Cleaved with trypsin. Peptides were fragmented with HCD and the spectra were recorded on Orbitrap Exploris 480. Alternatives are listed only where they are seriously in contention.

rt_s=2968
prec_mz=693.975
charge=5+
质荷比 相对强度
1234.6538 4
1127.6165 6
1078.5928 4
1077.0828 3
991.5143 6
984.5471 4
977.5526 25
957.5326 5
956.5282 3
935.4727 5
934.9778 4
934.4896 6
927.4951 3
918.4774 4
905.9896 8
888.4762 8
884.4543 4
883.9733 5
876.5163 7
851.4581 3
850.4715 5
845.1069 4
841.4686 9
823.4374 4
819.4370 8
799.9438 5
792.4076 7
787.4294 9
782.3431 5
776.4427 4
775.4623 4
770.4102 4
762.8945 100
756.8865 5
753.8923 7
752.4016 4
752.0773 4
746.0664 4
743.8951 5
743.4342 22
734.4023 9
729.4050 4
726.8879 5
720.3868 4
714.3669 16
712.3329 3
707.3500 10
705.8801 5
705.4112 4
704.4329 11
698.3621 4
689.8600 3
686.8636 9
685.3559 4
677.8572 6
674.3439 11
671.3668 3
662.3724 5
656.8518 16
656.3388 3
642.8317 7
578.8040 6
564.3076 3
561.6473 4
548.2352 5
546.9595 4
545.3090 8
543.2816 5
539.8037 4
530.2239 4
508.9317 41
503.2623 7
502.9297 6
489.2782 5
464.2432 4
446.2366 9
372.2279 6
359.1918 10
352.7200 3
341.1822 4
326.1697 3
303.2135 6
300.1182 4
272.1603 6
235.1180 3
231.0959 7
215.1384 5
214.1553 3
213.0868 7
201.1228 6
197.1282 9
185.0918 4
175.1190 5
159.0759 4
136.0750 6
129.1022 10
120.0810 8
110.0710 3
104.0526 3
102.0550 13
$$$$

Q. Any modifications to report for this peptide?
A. No, none to report.

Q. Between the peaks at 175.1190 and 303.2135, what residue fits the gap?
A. The distance between the peaks is 128.0945, which fits the residue mass of lysine (K), 128.0950.

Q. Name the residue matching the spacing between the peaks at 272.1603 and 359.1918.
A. The gap amounts to 87.0315; the matching residue is serine (S) at residue mass 87.0320.

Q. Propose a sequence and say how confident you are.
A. TGISPELFQRVGSILTELPDSFTPHPTLEKR
Confidence: 0.99
Close rivals: none

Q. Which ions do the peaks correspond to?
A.
102.0550 imm. E
110.0710 imm. H
120.0810 imm. F
159.0759 b2
175.1190 y1
185.0918 internal-SP
197.1282 internal-LT-18
201.1228 internal-IS
213.0868 internal-PD
215.1384 internal-LT
231.0959 internal-TE
235.1180 internal-PH
272.1603 b3
300.1182 internal-PDS
303.2135 y2
326.1697 internal-LPD
341.1822 b4-18
359.1918 b4
372.2279 y6^2
489.2782 y8^2
508.9317 y13^3
539.8037 y9^2
548.2352 internal-PDSFT
656.8518 y11^2
677.8572 b13-18^2
686.8636 b13^2
698.3621 b7
714.3669 y12^2
734.4023 b14-18^2
743.4342 y6
753.8923 y13-18^2
762.8945 y13^2
799.9438 b15^2
819.4370 y14^2
841.4686 b16-18^2
850.4715 b16^2
905.9896 b17-18^2
934.4896 y16^2
977.5526 y8
1078.5928 y9
Probable second peptide in the scan: AKREAEELSAAQEVAAKISGLTVDLTLEVGQGGK [z=5] - y5 446.2366, y7 674.3439, y8 787.4294, y9 888.4762